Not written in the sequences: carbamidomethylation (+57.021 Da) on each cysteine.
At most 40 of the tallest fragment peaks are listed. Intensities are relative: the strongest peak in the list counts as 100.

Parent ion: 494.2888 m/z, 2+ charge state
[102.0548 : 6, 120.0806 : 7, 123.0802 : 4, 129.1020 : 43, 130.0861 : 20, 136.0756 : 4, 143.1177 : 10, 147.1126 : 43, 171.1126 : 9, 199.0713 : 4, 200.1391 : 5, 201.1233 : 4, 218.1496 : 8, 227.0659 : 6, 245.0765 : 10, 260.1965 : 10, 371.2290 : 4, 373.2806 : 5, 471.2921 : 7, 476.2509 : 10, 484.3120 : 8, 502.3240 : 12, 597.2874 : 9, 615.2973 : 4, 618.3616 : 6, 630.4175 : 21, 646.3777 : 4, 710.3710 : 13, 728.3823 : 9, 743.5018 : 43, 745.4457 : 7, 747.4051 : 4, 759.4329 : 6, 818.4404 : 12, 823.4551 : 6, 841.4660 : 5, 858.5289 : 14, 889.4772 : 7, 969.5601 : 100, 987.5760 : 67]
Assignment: EDIKELLK, probability 0.99
Chemical formula: C44H78N10O15
Precursor mass error: -1.8 ppm
Explained intensity: 63%
Backbone bonds with an ion: 7 of 7
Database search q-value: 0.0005
Residues whose order the peaks leave open: none
Assignments: {"a1": 102.05, "y1-H2O": 129.10, "y1-NH3": 130.09, "y1": 147.11, "b2-H2O": 227.07, "b2": 245.08, "y2": 260.20, "internal IKE": 371.23, "y3": 373.28, "y4-H2O": 484.31, "y4": 502.32, "b5-H2O": 597.29, "b5": 615.30, "y5": 630.42, "b6-H2O": 710.37, "b6": 728.38, "y6": 743.50, "b7-H2O": 823.46, "b7": 841.47, "y7": 858.53, "precursor": 987.58}

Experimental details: The sample was taken from Nicotiana benthamiana. Experimental condition: material: leaf nuclear fractions and isolated Cajal bodies; extract: fluorescence-activated sorted nuclei and particles, crosslink reversed; method: label-free, Orbitrap Exploris 480, top20 HCD; pooled peak list. Enzyme used for proteolysis: trypsin. Note that fragments of known charge are reported as if singly charged.